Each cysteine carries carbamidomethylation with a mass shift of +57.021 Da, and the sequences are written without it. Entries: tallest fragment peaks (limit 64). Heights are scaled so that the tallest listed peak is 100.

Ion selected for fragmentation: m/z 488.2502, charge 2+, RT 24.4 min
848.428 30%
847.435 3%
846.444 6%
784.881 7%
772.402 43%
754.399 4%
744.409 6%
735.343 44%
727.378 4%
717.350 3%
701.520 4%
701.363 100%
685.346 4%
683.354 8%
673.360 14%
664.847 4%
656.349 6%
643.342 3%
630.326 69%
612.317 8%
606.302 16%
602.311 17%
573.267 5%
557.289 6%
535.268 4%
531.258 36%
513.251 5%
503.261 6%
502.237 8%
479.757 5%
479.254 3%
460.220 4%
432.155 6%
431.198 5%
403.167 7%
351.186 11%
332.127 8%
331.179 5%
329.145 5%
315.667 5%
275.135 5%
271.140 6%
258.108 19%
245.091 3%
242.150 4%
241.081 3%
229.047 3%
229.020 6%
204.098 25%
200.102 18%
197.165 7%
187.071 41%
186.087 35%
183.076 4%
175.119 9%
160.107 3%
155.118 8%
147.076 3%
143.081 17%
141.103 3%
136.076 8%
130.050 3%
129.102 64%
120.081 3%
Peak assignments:
m/z 143.081: int. AA
m/z 186.087: y2-18
m/z 187.071: y2-17
m/z 200.102: int. AQ
m/z 204.098: y2
m/z 242.150: int. AVA
m/z 258.108: y3-17
m/z 271.140: int. AAQ
m/z 275.135: y3
m/z 315.667: b6^2+
m/z 329.145: y4-17
m/z 331.179: b3
m/z 332.127: int. AME
m/z 351.186: b7^2+
m/z 403.167: int. AMEA
m/z 431.198: int. MEAV
m/z 460.220: b4
m/z 503.261: a5
m/z 513.251: b5-18
m/z 531.258: b5
m/z 612.317: b6-18
m/z 630.326: b6
m/z 683.354: b7-18
m/z 701.363: b7
m/z 744.409: a8
m/z 772.402: b8
Ranked matches:
- KAMEAVAAQG, probability 0.99
Error: +0.3 ppm
Explained intensity: 60%
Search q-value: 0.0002
Neutral mass: 974.486 Da

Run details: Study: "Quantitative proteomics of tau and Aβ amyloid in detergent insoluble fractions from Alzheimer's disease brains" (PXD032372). Derived from Homo sapiens. Recorded for this sample: material: frontal cortex; clinical group: Alzheimer's disease. The protease here was Lys-N. Peptides were fragmented with HCD and the spectra were recorded on Orbitrap Eclipse.